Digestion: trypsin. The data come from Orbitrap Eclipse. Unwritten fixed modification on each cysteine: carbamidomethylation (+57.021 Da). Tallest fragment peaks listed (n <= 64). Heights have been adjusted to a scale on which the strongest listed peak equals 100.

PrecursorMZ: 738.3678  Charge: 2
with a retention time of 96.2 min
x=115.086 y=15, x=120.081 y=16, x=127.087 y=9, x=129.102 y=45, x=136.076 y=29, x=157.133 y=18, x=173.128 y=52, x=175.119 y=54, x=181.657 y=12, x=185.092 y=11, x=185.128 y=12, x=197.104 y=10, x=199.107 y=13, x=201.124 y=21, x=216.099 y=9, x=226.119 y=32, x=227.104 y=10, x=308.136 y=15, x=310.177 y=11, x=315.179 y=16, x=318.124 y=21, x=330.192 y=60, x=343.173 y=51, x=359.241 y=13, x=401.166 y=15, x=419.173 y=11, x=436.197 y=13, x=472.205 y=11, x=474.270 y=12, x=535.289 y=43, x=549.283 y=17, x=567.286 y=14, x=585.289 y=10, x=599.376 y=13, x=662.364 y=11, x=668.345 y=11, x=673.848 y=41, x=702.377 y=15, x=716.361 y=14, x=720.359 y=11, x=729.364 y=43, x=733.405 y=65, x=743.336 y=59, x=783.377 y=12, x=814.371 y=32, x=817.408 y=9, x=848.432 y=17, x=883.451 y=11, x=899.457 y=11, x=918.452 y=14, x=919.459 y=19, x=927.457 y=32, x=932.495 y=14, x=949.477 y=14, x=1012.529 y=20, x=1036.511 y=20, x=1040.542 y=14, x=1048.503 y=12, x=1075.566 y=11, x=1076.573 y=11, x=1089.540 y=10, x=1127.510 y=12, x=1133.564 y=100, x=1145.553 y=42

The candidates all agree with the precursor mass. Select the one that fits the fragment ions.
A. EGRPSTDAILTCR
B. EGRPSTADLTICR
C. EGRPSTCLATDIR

Option A. Counting the matched b and y ions gives 16 for A, 12 for B and 8 for C.

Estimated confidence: secure, 99%
Peaks accounted for:
1133.564,y10
733.405,y6
743.336,b7
175.119,y1
343.173,b3
729.364,parent-18(2+)
673.848,y12(2+)
814.371,b8
927.457,b9
318.124,y2-17
1036.511,y9
157.133,AI-28 internal
848.432,y7
549.283,y4
315.179,a3
401.166,PSTD internal
949.477,y8
567.286,y10(2+)
1040.542,b10
436.197,y3
185.128,AI internal
899.457,a9
185.092,PS internal
472.205,PSTDA internal
662.364,y5
419.173,y3-17
585.289,PSTDAI internal